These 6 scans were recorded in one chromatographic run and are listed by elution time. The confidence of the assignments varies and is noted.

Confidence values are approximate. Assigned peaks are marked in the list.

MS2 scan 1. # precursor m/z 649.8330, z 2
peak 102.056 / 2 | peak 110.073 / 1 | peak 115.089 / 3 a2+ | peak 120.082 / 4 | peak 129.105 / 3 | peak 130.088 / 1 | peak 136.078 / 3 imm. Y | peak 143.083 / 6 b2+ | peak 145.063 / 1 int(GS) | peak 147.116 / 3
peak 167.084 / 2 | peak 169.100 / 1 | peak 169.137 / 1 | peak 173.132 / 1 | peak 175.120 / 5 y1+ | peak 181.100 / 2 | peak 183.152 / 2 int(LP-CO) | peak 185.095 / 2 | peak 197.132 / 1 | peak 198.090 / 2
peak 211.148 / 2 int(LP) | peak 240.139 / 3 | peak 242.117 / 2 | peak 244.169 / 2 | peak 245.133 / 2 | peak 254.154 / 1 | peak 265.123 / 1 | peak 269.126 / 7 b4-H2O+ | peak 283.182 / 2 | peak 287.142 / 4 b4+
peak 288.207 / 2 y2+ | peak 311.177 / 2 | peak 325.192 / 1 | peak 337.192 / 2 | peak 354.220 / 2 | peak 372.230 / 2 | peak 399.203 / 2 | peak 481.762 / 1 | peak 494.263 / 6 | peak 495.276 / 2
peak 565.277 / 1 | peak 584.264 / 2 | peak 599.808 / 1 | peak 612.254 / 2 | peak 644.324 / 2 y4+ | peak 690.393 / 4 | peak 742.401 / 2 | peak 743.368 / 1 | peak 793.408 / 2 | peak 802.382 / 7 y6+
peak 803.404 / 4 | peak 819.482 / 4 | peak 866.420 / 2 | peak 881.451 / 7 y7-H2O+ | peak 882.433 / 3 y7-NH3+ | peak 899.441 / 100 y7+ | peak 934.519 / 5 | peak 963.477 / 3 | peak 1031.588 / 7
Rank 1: AAGSLPGTY(+79.97)ILR (high, 99%)
PTMs: phosphorylation on Y9
Intensity explained: 61%
Protein: Tyrosine-protein kinase JAK3 (Jak3, Q62137)
Observed mass: 1297.651 Da

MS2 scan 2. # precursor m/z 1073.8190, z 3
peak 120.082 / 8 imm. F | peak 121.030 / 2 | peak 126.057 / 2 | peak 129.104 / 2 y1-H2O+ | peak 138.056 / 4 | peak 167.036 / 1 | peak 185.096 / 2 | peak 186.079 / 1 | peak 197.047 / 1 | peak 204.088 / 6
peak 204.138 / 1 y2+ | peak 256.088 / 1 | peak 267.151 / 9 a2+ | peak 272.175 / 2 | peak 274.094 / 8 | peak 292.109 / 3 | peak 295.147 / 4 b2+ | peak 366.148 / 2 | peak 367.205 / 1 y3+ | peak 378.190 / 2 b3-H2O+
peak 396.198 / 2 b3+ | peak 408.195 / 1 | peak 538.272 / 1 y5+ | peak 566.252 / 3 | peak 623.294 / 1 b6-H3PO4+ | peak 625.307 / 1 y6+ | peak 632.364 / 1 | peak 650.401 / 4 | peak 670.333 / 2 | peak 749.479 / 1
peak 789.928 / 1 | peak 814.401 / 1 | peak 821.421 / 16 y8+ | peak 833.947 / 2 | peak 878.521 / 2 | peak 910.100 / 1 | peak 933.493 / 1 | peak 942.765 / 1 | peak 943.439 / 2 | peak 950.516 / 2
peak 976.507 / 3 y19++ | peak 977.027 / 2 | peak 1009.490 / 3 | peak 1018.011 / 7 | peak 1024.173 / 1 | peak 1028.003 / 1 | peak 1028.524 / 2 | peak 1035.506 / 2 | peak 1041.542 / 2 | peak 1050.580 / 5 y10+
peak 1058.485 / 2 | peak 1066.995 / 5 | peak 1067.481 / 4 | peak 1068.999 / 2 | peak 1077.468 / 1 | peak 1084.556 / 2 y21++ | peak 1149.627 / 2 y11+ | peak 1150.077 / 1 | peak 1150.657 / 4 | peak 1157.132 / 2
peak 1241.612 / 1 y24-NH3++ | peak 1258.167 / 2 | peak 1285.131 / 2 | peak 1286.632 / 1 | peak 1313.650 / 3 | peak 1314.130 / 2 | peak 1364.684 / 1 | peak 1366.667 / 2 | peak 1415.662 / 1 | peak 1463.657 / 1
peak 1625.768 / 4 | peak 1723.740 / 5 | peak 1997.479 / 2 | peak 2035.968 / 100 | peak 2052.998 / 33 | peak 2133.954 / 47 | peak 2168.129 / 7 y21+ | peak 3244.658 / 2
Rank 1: FFTTGS(+79.97)DSESESSLSGEELVTKPVSGNYGK (low, 45%); else FFTTGSDS(+79.97)ESESSLSGEELVTKPVSGNYGK (very low, 20%); else FFTT(+79.97)GSDSESESSLSGEELVTKPVSGNYGK (very low, 20%)
Same sequence; the site is what is uncertain.
Protein: Eukaryotic translation initiation factor 3 subunit C (Eif3c, Q8R1B4)
Observed mass: 3218.435 Da

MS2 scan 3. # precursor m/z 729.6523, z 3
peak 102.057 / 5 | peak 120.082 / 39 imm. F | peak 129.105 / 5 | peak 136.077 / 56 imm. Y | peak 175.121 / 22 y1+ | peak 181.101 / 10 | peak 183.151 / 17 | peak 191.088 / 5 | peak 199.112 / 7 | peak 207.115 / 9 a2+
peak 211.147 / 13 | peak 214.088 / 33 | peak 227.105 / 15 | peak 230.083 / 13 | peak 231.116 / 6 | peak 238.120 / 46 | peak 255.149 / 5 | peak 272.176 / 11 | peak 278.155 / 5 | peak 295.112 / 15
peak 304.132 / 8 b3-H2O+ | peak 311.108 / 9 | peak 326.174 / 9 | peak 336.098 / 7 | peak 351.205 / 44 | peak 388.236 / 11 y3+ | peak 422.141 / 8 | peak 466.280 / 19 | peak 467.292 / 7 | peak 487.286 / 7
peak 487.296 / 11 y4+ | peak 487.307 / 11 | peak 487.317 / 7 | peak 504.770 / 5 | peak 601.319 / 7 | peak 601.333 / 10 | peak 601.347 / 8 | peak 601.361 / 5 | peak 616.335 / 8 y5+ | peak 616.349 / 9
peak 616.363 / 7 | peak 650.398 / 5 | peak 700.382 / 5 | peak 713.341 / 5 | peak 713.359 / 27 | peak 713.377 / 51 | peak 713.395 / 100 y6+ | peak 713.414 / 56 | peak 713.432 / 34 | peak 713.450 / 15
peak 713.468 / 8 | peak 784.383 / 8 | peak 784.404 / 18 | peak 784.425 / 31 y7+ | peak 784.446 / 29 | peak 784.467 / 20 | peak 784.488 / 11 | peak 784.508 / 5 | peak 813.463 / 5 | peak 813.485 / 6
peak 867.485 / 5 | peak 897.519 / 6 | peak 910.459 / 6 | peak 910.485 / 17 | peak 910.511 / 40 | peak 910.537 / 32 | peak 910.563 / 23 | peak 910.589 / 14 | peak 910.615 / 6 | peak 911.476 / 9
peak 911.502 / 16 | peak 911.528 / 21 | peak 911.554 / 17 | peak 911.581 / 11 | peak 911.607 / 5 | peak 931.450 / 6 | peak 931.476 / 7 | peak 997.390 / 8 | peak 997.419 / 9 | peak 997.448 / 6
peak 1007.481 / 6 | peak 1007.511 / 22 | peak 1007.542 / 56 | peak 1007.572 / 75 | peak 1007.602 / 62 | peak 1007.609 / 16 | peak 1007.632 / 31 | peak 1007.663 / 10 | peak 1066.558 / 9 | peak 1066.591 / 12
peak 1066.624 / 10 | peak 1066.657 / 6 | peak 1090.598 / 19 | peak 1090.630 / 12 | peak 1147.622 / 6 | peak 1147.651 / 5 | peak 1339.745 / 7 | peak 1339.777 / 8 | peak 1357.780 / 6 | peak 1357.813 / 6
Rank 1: AYSFC(+57.02)GTIEY(+79.97)MAPEVVNR (low, 45%); else AYS(+79.97)FC(+57.02)GTIEYMAPEVVNR (very low, 15%); else AY(+79.97)SFC(+57.02)GTIEYMAPEVVNR (very low, 15%); else AYSFC(+57.02)GT(+79.97)IEYMAPEVVNR (very low, 15%)
Same sequence; the site is what is uncertain.
Observed mass: 2185.935 Da

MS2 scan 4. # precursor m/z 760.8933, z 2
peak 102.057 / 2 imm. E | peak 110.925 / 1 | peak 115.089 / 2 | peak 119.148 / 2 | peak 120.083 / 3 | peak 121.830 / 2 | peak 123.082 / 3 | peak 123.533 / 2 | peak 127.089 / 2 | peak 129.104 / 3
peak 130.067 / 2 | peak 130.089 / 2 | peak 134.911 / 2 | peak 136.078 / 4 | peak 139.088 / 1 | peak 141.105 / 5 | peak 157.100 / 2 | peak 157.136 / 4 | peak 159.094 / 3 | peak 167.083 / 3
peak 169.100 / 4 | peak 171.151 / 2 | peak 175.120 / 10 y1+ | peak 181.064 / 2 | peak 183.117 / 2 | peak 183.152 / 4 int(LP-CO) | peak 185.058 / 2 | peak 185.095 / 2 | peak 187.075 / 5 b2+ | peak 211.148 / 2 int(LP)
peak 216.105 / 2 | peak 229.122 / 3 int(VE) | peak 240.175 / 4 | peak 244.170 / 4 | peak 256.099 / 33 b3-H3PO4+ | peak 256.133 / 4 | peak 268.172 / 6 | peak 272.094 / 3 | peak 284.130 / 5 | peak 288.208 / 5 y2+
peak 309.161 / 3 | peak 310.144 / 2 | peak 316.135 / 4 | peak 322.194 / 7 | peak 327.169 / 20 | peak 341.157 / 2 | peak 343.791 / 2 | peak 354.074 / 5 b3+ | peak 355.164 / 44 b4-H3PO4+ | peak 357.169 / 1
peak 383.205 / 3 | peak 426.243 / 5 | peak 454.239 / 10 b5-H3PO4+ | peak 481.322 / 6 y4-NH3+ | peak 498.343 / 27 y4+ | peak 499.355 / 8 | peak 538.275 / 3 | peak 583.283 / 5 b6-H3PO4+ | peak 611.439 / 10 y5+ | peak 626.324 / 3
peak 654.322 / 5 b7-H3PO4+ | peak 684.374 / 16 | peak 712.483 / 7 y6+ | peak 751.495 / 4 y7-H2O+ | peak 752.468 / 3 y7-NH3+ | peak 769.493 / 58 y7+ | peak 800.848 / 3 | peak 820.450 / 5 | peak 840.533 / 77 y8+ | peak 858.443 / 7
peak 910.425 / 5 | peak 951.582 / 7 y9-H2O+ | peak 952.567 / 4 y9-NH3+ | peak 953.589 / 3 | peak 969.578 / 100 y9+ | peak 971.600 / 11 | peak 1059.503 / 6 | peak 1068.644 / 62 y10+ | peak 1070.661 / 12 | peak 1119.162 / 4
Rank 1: ADS(+79.97)VVEAGTLPILR (high, 99%)
PTMs: phosphorylation on S3
Intensity explained: 69%
Protein: E3 ubiquitin-protein ligase RNF6 (Rnf6, Q9DBU5)
Observed mass: 1519.772 Da

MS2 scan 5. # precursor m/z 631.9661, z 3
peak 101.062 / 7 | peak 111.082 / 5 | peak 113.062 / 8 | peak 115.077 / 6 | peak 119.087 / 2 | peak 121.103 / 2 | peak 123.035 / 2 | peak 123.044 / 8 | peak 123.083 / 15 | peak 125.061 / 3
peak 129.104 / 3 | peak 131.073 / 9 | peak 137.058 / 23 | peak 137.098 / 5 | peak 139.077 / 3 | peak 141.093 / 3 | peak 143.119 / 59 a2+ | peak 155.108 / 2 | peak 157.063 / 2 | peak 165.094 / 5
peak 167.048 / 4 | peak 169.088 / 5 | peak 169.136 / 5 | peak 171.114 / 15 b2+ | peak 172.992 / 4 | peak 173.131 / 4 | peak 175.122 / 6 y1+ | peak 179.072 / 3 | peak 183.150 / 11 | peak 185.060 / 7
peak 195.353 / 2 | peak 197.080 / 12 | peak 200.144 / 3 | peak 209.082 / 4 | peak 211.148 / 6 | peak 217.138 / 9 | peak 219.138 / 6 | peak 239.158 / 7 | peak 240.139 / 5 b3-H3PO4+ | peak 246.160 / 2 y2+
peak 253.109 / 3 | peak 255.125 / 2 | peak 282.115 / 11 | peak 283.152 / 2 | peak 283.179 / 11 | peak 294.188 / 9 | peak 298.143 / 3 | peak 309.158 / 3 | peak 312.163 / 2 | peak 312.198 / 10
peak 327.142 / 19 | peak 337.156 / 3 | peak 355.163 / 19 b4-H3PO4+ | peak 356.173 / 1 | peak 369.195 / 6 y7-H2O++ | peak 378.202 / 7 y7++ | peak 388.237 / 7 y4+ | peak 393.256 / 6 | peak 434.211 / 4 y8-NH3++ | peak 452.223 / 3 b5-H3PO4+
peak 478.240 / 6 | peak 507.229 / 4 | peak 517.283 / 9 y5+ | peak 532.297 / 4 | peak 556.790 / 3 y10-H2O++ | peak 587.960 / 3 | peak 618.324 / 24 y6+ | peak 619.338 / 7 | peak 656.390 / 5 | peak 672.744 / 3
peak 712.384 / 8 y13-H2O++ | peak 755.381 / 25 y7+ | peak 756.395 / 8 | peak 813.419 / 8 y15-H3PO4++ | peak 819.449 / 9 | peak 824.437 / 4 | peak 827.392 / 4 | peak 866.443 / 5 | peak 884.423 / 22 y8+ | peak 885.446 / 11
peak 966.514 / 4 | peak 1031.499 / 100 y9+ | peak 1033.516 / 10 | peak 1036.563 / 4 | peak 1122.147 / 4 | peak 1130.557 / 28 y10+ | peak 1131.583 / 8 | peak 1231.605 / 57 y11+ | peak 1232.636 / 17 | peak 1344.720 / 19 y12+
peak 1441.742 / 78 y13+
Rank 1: GIS(+79.97)DPLTVFEHTEAAAR (high, 98%)
PTMs: phosphorylation on S3
Intensity explained: 56%
Protein: Alkyldihydroxyacetonephosphate synthase, peroxisomal (Agps, Q8C0I1)
Observed mass: 1892.876 Da

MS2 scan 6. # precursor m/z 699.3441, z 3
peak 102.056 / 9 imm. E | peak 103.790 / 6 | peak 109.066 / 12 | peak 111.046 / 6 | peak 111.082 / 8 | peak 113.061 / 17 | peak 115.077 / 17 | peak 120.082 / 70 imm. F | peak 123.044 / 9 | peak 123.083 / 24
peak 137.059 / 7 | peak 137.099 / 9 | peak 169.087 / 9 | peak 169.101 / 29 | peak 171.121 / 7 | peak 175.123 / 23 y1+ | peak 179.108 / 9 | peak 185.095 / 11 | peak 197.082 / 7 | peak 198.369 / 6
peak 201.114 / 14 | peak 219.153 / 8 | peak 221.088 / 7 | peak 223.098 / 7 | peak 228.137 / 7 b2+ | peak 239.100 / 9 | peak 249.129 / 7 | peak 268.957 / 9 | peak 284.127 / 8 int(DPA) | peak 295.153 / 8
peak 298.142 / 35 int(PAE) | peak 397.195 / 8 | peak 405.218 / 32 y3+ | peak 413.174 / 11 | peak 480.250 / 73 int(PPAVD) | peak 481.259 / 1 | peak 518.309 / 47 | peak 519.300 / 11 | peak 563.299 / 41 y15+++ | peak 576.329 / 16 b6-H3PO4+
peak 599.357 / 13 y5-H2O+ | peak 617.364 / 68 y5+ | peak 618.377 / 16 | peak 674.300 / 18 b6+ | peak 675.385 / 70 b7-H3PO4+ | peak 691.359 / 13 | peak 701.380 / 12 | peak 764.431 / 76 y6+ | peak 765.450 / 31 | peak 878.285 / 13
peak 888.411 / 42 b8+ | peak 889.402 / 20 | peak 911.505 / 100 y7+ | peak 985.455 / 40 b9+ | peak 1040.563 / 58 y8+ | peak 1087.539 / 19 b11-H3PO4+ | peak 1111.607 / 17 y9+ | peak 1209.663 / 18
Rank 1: VQT(+79.97)PPAVDPAEFFVLTER (fairly high, 90%)
PTMs: phosphorylation on T3
Intensity explained: 64%
Protein: Small ribosomal subunit protein mS26 (Mrps26, Q80ZS3)
Observed mass: 2095.010 Da

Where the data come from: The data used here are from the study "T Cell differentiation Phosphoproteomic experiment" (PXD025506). The origin of the sample is Mus musculus. The study asks how T cell receptor, TGF-beta receptor and IL-6 receptor signals combine to shape early kinase signalling during regulatory T cell versus Th17 induction. D10.G4.1 mouse CD4+ T cells were left unactivated or stimulated for 10 min with combinations of CD3/CD28 beads, TGF-beta1 and IL-6 (four biological replicates), and phosphopeptides were quantified label-free. Cells lysed in SDS, S-trap digestion with trypsin, C18 desalting, Fe-NTA phosphopeptide enrichment on AssayMAP Bravo; nanoACQUITY C18 100-min gradient, Q Exactive positive mode DDA, PEAKS label-free quantitation. The sample: strain: D10.G4.1 T cell line; material: CD4+ T cells; time: 10 min; medium: RPMI 1640 with 10% fetal bovine serum and IL-2; extract: Fe-NTA phosphopeptide enrichment of tryptic digest. Digest: trypsin. The spectra were recorded on Q Exactive HF.